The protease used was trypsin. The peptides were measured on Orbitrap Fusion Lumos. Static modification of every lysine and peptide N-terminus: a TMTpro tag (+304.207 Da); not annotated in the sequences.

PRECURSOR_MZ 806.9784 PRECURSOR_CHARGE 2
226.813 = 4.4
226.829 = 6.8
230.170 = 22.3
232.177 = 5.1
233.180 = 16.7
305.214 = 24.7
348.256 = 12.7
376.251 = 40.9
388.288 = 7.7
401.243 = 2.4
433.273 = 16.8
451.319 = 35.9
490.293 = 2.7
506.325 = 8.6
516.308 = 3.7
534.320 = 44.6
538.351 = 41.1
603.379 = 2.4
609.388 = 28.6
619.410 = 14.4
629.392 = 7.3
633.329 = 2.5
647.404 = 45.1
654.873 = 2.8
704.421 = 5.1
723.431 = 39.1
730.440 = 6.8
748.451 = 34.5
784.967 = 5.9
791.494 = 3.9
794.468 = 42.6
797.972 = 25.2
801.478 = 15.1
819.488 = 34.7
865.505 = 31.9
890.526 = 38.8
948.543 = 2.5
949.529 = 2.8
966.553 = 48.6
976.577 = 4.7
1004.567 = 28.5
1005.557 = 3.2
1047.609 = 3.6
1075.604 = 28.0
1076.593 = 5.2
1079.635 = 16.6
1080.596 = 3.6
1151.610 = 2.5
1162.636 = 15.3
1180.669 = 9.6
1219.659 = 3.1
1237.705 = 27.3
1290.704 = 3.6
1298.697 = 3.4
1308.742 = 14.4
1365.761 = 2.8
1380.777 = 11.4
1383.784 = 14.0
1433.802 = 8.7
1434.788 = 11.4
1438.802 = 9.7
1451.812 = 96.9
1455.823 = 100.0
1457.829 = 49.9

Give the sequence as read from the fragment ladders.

Precursor neutral mass is 1611.942 Da (m/z 806.9784, charge state 2+).

y ladder as read from the C-terminus, with water plus a proton (19.018) as the base:
y1 451.319: +432.301 = K(+304.21)
y2 538.351: +87.032 = S
y3 609.388: +71.037 = A
y4 723.431: +114.043 = N
y5 794.468: +71.037 = A
y6 865.505: +71.037 = A
y7 966.553: +101.048 = T
y8 1079.635: +113.082 = L/I
y10 1237.705: +158.070 = maybe A + S, or G + T; order not shown
The gap from the last y ion to the whole peptide (MH+) is 375.24, which corresponds to A with the terminal +304.21

The b ions, taken from the N-terminus, build up from a proton (1.007):
b1 376.251: +375.244 = A with the terminal +304.21
b2 433.273: +57.022 = G
b3 534.320: +101.047 = T
b4 647.404: +113.084 = L/I
b5 748.451: +101.047 = T
b6 819.488: +71.037 = A
b7 890.526: +71.038 = A
b8 1004.567: +114.041 = N
b9 1075.604: +71.037 = A
b10 1162.636: +87.032 = S
Final b -> MH+ less water: 432.30 = K(+304.21)

Peptide match AGTITAANASK; calc. mass 1611.944 Da. The masses do not tell L from I, so that choice is not read from the ladders.

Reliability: 0.99
Assigned peaks: 305.214 (whole tag), 348.256 (a1), 376.251 (b1), 433.273 (b2), 451.319 (y1), 506.325 (a3), 516.308 (b3-H2O), 534.320 (b3), 538.351 (y2), 609.388 (y3), 619.410 (a4), 629.392 (b4-H2O), 647.404 (b4), 723.431 (y4), 730.440 (b5-H2O), 748.451 (b5), 791.494 (a6), 794.468 (y5), 797.972 (parent-H2O++), 801.478 (b6-H2O), 819.488 (b6), 865.505 (y6), 890.526 (b7), 948.543 (y7-H2O), 949.529 (y7-NH3), 966.553 (y7), 976.577 (a8), 1004.567 (b8), 1047.609 (a9), 1075.604 (b9), 1079.635 (y8), 1162.636 (b10), 1237.705 (y10)